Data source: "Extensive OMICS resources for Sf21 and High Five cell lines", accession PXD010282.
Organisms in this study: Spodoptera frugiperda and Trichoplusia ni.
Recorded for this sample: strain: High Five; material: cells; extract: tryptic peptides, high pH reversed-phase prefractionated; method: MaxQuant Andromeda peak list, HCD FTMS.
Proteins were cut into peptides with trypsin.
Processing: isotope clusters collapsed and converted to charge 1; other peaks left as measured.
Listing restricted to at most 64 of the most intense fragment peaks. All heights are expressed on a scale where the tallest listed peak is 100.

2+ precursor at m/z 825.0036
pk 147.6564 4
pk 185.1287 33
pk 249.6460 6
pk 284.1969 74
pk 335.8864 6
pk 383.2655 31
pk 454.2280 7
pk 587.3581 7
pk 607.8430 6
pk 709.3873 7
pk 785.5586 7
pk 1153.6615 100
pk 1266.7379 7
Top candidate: ALVVLPVQELAAQVAK 0.90
Modified residues: none | Formula: C76H133N19O21 | Theoretical neutral mass: 1647.9923 Da | Share of listed intensity explained: 88% | Bond coverage: 5 of 15 | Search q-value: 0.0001
Marked peaks:
b2: 185.1287
b3: 284.1969
b4: 383.2655
internal PVQE: 454.2280
y6: 587.3581
y11: 1153.6615
y12: 1266.7379